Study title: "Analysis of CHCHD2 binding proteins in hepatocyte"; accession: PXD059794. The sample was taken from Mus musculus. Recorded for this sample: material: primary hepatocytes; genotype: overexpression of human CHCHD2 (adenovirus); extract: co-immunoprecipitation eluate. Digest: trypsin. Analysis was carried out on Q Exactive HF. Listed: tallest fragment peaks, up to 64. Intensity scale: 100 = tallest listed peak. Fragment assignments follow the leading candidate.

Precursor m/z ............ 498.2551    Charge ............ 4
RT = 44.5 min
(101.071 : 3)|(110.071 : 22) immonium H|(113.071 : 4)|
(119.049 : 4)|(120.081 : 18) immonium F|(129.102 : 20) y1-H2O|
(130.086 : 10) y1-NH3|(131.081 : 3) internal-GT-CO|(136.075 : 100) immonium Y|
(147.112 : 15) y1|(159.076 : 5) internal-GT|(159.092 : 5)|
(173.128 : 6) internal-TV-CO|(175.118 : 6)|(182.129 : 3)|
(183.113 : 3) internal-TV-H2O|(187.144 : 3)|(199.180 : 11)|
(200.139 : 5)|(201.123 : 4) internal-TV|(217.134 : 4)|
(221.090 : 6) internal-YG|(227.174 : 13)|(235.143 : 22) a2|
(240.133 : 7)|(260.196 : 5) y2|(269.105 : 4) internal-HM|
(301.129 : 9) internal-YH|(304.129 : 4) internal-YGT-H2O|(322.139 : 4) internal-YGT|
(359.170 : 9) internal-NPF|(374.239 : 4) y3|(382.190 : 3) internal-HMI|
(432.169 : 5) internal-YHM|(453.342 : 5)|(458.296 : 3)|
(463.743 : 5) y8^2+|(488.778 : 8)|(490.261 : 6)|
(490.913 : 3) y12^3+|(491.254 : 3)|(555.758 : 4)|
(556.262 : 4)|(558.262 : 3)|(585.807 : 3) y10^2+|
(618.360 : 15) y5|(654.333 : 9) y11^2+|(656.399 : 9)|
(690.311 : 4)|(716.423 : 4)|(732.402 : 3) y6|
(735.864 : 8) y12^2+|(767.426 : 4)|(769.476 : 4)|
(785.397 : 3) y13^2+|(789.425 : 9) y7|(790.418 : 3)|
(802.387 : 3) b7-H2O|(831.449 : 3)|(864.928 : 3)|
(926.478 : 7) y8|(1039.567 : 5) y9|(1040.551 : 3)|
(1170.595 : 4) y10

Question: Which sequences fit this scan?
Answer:
#1 VYGTVYHMIHGNPFNLK: 99%